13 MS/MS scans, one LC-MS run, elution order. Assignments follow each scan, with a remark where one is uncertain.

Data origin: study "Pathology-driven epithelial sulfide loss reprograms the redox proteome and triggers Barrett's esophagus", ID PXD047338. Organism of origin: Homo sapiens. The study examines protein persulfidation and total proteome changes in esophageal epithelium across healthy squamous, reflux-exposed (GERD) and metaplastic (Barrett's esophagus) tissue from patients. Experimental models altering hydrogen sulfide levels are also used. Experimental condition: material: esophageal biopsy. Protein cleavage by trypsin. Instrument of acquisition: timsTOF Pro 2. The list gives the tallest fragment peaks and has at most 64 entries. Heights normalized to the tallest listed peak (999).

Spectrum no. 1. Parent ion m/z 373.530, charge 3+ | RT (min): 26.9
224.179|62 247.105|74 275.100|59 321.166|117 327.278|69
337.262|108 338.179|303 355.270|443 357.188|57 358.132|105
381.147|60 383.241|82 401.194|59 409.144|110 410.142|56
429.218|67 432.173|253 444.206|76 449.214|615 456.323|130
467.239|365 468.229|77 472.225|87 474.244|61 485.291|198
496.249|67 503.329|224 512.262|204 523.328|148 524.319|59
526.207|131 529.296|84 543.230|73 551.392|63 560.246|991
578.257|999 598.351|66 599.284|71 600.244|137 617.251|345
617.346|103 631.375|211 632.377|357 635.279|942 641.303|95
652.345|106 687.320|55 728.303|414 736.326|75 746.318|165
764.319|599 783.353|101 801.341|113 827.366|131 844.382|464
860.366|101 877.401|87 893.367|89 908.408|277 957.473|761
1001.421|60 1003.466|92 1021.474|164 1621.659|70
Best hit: KLLEGEE[-18.0106]YR
Conf.: moderate, 80%
Other candidates: KLLEGE[-18.0106]EYR [very weak, 10%]
Annotation (best match): 338.179 is y2; 449.214 is y3; 578.257 is y4; 635.279 is y5; 764.319 is y6; 877.401 is y7; 355.270 is b3; 560.246 is y4-H2O; 224.179 is b2-H2O; 337.262 is b3-H2O; 523.328 is b5-H2O; 327.278 is a3; 247.105 is E[-18.0106]Y-CO internal; 275.100 is E[-18.0106]Y internal

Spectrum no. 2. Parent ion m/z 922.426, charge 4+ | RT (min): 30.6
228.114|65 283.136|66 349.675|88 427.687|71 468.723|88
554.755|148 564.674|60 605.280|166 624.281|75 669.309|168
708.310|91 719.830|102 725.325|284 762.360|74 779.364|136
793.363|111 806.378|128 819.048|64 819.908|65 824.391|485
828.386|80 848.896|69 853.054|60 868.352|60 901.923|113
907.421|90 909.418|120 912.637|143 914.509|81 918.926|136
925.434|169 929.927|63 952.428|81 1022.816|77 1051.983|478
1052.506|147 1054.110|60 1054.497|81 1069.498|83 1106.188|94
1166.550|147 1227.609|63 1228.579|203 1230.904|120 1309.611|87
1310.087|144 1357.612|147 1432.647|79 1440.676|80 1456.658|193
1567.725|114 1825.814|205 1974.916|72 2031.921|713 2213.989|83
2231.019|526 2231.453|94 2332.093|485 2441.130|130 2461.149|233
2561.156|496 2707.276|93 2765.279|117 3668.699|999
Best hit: AHQTGETVTGSGTQTQAGATQTVE[+14.0157]QDSSHQTGRTSK
Conf.: very weak, 15%
Other candidates: AHQTGETVTGSGTQTQAGATQTVEQDSSHQTGR[+14.0157]TSK [very weak, 10%]; AHQTGETVTGSGTQTQAGATQTVEQD[+14.0157]SSHQTGRTSK [very weak, 10%]
Annotation (best match): 901.923 is y16(2+); 1974.916 is y18; 2332.093 is y22; 1166.550 is y22(2+); 1309.611 is y25(2+); 624.281 is b6; 725.325 is b7; 824.391 is b8; 925.434 is b9; 1069.498 is b11; 1456.658 is b15; 828.386 is b17(2+); 806.378 is b8-H2O; 907.421 is b9-H2O; 554.755 is b12-H2O(2+); 605.280 is b13-H2O(2+); 669.309 is b14-H2O(2+); 719.830 is b15-H2O(2+); 1567.725 is b16-NH3

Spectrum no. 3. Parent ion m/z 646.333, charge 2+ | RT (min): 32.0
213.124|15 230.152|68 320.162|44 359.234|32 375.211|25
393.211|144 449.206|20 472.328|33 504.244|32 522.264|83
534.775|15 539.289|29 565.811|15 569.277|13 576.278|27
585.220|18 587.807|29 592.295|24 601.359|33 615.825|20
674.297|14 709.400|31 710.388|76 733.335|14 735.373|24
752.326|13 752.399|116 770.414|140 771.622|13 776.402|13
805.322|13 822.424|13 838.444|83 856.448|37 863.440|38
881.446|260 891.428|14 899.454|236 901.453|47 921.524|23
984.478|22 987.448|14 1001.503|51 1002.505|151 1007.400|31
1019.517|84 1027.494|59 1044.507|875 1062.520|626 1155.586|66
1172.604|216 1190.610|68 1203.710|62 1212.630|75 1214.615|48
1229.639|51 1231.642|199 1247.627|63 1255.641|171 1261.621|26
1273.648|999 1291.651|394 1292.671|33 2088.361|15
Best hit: TKYEE[-18.0106]EINKR
Conf.: very weak, 20%
Other candidates: TKYEEE[-18.0106]INKR [very weak, 20%]
Annotation (best match): 770.414 is y6; 899.454 is y7; 1062.520 is y8; 1190.610 is y9; 230.152 is b2; 393.211 is b3; 522.264 is b4; 752.399 is y6-H2O; 881.446 is y7-H2O; 1044.507 is y8-H2O; 1172.604 is y9-H2O; 213.124 is b2-NH3; 504.244 is b4-H2O

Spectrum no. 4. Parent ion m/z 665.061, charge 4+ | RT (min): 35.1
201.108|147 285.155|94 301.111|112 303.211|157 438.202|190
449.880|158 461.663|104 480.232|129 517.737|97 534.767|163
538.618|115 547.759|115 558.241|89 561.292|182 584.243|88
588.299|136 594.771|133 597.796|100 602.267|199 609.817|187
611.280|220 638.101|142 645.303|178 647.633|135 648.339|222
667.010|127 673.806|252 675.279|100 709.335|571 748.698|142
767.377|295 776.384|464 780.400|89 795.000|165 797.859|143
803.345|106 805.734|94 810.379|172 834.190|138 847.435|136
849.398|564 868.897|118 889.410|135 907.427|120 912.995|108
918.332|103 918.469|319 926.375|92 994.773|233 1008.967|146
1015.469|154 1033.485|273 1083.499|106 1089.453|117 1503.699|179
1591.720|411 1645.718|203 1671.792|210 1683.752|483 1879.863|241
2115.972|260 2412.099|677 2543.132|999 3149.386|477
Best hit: LDQGN[+0.9840]LHTSVSSAQGQDAAQSEEKR
Conf.: weak, 60%
Other candidates: LDQGNLHTSVSSAQGQDAAQSEEKR at M+1 [very weak, 15%]; LDQ[+0.9840]GNLHTSVSSAQGQDAAQSEEKR [very weak, 15%]
Annotation (best match): 303.211 is y2; 561.292 is y4; 648.339 is y5; 776.384 is y6; 847.435 is y7; 918.469 is y8; 1033.485 is y9; 673.806 is y12(2+); 709.335 is y13(2+); 1591.720 is y15; 889.410 is y17(2+); 748.698 is y21(3+); 810.379 is y23(3+); 1015.469 is y9-H2O; 2412.099 is y23-NH3; 301.111 is DQG internal

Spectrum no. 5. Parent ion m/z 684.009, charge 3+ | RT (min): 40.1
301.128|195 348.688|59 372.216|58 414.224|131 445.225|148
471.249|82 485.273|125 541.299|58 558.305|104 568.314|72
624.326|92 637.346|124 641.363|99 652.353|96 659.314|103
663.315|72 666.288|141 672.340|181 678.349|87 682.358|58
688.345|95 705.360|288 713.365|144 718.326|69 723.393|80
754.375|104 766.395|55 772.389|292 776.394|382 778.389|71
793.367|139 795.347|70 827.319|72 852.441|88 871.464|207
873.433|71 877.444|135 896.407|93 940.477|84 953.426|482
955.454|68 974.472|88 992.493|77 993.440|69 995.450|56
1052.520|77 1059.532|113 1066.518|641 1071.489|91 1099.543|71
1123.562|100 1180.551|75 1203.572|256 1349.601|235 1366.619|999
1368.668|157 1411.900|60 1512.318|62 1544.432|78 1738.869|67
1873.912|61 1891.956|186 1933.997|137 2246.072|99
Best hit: SAELNKEVSTNTAM[+15.9949]IQT[-18.0106]SK
Conf.: very weak, 20%
Other candidates: SAELNKEVSTNTAM[+15.9949]IQTS[-18.0106]K [very weak, 20%]
Annotation (best match): 705.360 is y6; 776.394 is y7; 877.444 is y8; 1891.956 is y17; 772.389 is b7; 871.464 is b8; 1059.532 is b10; 541.299 is y5-NH3; 641.363 is y6-CH4SO; 688.345 is y6-NH3; 974.472 is y9-NH3; 873.433 is y16-NH3(2+); 1873.912 is y17-H2O; 754.375 is b7-H2O; 940.477 is b9-H2O; 485.273 is ELNK internal

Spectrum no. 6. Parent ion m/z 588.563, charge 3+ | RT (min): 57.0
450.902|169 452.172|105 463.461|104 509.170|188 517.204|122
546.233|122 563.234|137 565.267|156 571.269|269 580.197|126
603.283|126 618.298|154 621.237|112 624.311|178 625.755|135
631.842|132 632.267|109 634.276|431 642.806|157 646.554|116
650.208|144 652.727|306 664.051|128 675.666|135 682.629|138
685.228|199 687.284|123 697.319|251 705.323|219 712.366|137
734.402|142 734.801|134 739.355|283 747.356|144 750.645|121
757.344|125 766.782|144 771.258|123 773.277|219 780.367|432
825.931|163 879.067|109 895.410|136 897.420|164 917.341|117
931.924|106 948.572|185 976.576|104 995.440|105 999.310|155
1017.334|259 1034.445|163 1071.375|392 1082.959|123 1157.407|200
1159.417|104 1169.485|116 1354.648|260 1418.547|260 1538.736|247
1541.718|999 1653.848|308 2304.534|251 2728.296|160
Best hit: SEDFGVNEDLADSDAR + an aluminium ion in place of three protons (+23.958 Da) (site open)
Conf.: weak, 40%
Annotation: 563.234 is y5; 634.276 is y6; 747.356 is y7; 773.277 is b7; 1017.334 is b9; 999.310 is b9-H2O

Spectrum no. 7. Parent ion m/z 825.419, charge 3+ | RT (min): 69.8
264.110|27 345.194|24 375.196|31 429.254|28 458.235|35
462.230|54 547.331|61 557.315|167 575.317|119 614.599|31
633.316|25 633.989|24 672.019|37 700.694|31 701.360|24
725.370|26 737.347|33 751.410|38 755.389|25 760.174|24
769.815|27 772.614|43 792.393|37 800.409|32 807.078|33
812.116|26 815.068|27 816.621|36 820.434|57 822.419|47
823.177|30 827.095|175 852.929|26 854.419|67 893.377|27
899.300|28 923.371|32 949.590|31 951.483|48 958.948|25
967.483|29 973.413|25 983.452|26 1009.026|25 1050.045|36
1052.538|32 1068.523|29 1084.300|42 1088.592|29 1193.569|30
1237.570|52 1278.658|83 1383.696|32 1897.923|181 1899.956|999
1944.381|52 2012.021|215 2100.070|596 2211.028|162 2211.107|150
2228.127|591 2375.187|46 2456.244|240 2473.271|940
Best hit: VFQSLP[+15.9949]HENKPLTLSNYQTNK
Conf.: very weak, 20%
Other candidates: VFQSLPH[+15.9949]ENKPLTLSNYQTNK [very weak, 20%]
Annotation (best match): 967.483 is y8; 1278.658 is y11; 1899.956 is y16; 2100.070 is y18; 700.694 is y18(3+); 2228.127 is y19; 2375.187 is y20; 375.196 is b3; 462.230 is b4; 575.317 is b5; 1068.523 is b9; 2211.107 is y19-NH3; 557.315 is b5-H2O

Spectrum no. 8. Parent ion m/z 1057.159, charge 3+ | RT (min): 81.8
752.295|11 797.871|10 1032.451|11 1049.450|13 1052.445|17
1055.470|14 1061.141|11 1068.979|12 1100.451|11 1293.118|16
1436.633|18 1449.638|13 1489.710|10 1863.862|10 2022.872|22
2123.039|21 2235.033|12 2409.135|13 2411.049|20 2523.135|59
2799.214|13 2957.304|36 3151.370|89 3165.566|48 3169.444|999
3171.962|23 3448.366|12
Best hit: VLSAM[+31.9898]INSNDDNGVLAGNWSGTYTGGRDPR
Conf.: very weak, 35%
Annotation: 797.871 is y15(2+); 2523.135 is y24; 2799.214 is y26; 2957.304 is y28; 1449.638 is b28(2+); 3169.444 is precursor

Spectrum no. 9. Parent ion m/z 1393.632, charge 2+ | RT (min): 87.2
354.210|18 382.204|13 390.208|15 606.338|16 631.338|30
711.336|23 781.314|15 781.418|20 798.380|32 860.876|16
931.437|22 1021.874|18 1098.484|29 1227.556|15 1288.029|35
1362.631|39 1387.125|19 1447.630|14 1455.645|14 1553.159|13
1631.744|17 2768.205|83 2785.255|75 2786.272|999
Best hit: VLSAM[+15.9949]INSNDDN[+0.9840]GVLAGNWSGTYTGGR
Conf.: weak, 60%
Other candidates: VLSAM[+15.9949]IN[+0.9840]SNDDNGVLAGNWSGTYTGGR [very weak, 15%]; VLSAM[+15.9949]INSN[+0.9840]DDNGVLAGNWSGTYTGGR [very weak, 15%]
Annotation (best match): 390.208 is y4; 711.336 is y7; 798.380 is y8; 1098.484 is y10; 631.338 is b6; 1447.630 is b14; 1631.744 is b16

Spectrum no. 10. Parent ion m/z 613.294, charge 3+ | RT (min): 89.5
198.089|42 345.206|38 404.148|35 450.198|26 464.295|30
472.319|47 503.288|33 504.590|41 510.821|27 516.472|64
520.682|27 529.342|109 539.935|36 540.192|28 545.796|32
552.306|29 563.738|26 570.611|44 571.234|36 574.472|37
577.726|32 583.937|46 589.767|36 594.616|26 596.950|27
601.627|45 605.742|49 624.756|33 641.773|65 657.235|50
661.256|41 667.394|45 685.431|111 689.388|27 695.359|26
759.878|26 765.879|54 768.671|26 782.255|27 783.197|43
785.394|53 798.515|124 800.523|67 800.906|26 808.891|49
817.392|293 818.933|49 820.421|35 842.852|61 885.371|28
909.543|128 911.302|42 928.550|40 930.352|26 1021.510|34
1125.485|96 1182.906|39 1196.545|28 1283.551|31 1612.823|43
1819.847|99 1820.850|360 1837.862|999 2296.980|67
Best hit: GFDEYM[+15.9949]KELGVGIALR plus an aluminium ion in place of three protons (+23.958 Da), site not determined
Conf.: strong, 90%
Annotation: 472.319 is y4; 529.342 is y5; 685.431 is y7; 798.515 is y8; 759.878 is y13(2+); 817.392 is y14(2+); 520.682 is b8(2+); 909.543 is y9-H2O; 785.394 is y14-CH4SO(2+); 1837.862 is precursor

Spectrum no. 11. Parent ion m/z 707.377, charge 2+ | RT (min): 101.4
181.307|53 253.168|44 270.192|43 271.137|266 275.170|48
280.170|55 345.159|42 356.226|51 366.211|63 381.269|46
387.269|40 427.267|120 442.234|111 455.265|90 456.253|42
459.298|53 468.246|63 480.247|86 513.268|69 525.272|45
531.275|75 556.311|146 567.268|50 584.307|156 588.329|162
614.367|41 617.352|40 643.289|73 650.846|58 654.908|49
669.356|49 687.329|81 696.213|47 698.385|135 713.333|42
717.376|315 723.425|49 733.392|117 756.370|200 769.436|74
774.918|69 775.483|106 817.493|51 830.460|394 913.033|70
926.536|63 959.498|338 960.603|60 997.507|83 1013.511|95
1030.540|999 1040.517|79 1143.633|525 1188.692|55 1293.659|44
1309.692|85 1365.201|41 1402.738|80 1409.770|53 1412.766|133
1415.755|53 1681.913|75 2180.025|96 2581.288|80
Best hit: NK[+27.9949]LAELEEALQK
Conf.: strong, 85%
Annotation: 275.170 is y2; 459.298 is y4; 588.329 is y5; 717.376 is y6; 830.460 is y7; 959.498 is y8; 480.247 is y8(2+); 1030.540 is y9; 1143.633 is y10; 271.137 is b2; 455.265 is b4; 584.307 is b5; 1013.511 is y9-NH3; 366.211 is b3-H2O; 567.268 is b5-NH3; 356.226 is a3; 427.267 is a4; 556.311 is a5; 698.385 is precursor-H2O(2+)

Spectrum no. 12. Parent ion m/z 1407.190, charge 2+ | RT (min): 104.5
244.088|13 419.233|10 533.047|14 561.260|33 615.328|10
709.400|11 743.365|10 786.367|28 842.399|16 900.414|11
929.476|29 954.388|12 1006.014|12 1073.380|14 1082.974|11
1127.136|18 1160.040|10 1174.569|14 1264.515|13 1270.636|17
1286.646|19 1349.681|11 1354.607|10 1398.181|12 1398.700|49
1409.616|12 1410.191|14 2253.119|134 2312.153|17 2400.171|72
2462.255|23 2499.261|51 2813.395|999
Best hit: DQAVFPQNGLVVSSVDVQ[+0.9840]SVEPVDQR
Conf.: weak, 45%
Other candidates: DQAVFPQN[+0.9840]GLVVSSVDVQSVEPVDQR [very weak, 30%]
Annotation (best match): 743.365 is y6; 929.476 is y8; 2253.119 is y21; 2400.171 is y22; 2499.261 is y23; 1349.681 is y25(2+); 244.088 is b2; 561.260 is b5; 786.367 is b7; 900.414 is b8; 1006.014 is y19-NH3(2+); 1398.181 is precursor-H2O(2+); 1398.700 is precursor-NH3(2+)

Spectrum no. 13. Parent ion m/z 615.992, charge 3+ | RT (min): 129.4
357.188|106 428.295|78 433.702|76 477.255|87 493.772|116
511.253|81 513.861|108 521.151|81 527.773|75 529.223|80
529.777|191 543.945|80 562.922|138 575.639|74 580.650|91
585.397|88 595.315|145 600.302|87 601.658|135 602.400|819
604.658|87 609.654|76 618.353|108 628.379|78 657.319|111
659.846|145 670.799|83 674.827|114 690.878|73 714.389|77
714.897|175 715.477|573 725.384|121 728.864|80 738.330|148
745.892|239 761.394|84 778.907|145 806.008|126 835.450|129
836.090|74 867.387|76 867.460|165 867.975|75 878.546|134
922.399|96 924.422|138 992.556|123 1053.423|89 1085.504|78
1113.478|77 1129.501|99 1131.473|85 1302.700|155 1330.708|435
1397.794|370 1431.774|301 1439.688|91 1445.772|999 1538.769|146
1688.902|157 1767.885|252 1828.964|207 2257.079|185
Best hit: NLEPLFETYLSVLRK and an aluminium ion in place of three protons (+23.958 Da), position not fixed by the fragments
Conf.: weak, 40%
Annotation: 602.400 is y5; 715.477 is y6; 878.546 is y7; 738.330 is b6; 867.387 is b7; 1131.473 is b9; 1113.478 is b9-H2O